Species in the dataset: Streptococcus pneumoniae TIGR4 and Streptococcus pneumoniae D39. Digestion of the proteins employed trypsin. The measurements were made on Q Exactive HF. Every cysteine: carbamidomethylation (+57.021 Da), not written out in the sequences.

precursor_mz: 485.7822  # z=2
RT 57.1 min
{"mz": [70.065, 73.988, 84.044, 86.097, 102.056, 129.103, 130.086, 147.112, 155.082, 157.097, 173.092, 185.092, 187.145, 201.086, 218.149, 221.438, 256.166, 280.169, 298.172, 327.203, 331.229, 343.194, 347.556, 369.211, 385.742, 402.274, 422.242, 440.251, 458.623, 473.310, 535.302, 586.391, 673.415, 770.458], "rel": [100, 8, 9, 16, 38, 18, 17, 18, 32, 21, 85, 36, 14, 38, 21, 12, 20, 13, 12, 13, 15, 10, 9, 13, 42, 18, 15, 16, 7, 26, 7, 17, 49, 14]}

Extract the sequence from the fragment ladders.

Since the precursor at m/z 485.7822 has charge 2+, its neutral mass is 969.550 Da.

y series, reading in from the C-terminus, initial value water plus a proton (19.018):
y1 147.112: +128.094 = K
y2 218.149: +71.037 = A
y3 331.229: +113.080 = L/I
y4 402.274: +71.045 = A
y5 473.310: +71.036 = A
y6 586.391: +113.081 = L/I
y7 673.415: +87.024 = S
Between the last y ion and the whole peptide (MH+): 297.14 = an open gap

Result: [gap 297.14]SLAALAK, incomplete where a mass is shown. Mass does not tell L from I, so L stands for either.

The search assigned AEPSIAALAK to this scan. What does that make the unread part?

AEP accounts for the 297.14 gap (calc. 297.132).
The peptide's calculated mass is 969.549 Da.

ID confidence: 99%
Marked peaks: immonium P at 70.065, a2 at 173.092, y7 at 673.415, y8^2+ at 385.742, immonium E at 102.056, b2 at 201.086, internal-PS at 185.092, y5 at 473.310, internal-PS-CO at 157.097, y2 at 218.149, internal-IAA at 256.166, y1-H2O at 129.103, y4 at 402.274, y1 at 147.112, y1-NH3 at 130.086, y6 at 586.391, immonium L/I at 86.097, internal-PSIAA at 440.251, y3 at 331.229, internal-AALA at 327.203, internal-PSIA at 369.211, internal-SIAA at 343.194, immonium E-H2O at 84.044